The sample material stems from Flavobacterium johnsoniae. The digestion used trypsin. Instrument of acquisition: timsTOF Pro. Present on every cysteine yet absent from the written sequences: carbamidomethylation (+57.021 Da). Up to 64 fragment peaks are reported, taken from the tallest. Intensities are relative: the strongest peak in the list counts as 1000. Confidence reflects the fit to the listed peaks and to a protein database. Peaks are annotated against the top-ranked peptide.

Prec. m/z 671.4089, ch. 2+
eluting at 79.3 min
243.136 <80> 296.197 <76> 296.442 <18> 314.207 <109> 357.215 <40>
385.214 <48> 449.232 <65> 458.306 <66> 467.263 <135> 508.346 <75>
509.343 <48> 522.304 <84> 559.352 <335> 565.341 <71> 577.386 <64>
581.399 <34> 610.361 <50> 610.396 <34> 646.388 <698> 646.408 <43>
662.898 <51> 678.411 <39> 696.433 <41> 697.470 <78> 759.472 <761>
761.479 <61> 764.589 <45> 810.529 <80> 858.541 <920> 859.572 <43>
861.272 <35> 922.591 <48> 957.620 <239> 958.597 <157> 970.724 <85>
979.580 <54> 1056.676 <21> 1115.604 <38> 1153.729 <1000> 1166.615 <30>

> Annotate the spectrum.
y4+ (458.306); y5+ +T (559.352); y6+ +S (646.388); y7+ +L (759.472); y8+ +V (858.541); y9+ +V (957.620); y10+ +V (1056.676); y11+ +P (1153.729); b4+ (385.214); b7+ +VVL (696.433); b6-H2O+ (565.341); b7-H2O+ (678.411); b10-H2O+ (979.580); a4+ (357.215); precursor-NH3++ (662.898); internal PVV (296.197); internal PVVVL (508.346)

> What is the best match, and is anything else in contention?
STPVVVLSTILGR
Reliability: 99%

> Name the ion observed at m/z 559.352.
m/z 559.352 corresponds to y5+, i.e. the last 5 residues (TILGR), charge 1+.

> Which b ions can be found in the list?
b4 and b7.

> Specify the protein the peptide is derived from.
Aconitate hydratase (BKM63_10900, A0A1J7BU63), residues 883 to 895 (other genes whose proteins hold it: 1).